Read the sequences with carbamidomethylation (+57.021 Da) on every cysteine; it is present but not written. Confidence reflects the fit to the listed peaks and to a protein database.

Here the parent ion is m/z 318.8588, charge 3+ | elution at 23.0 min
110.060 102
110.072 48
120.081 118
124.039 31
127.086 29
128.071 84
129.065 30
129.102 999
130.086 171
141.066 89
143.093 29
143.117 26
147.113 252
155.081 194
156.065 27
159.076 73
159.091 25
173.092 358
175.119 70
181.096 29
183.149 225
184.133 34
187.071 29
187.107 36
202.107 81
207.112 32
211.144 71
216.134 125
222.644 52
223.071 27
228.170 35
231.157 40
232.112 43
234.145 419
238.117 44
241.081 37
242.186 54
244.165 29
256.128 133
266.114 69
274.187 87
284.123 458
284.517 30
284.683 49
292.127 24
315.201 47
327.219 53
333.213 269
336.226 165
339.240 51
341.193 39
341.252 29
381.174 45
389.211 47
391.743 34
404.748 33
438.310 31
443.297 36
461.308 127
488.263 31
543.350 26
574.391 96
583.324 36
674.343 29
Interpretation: [Delta:H(2)C(2)]-EQPLKVSK
Certainty: 90%
Calculated mass: 953.5546 Da; Precursor error: -0.0 ppm; Bonds covered: 7 of 7; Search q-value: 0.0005
Assigned peaks: 147.113 = y1, 234.145 = y2, 333.213 = y3, 461.308 = y4, 231.157 = y4^2, 574.391 = y5, 336.226 = y6^2, 156.065 = b1, 284.123 = b2, 381.174 = b3, 129.102 = y1-H2O, 130.086 = y1-NH3, 216.134 = y2-H2O, 315.201 = y3-H2O, 443.297 = y4-H2O, 222.644 = y4-NH3^2, 327.219 = y6-H2O^2, 391.743 = y7-NH3^2, 266.114 = b2-H2O, 128.071 = a1, 256.128 = a2, 183.149 = internal PL-CO, 187.107 = internal VS, 211.144 = internal PL, 228.170 = internal KV, 242.186 = internal LK, 339.240 = internal PLK, 341.252 = internal LKV, 438.310 = internal PLKV

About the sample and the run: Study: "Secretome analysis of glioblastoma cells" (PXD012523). Source species: Homo sapiens. Sample details: strain: LN308 glioblastoma cell line; material: conditioned medium (secretome); medium: serum-free DMEM; extract: ethanol-precipitated proteins, tryptic digest. The digestion used trypsin. Spectra from Q Exactive, fragmentation method HCD.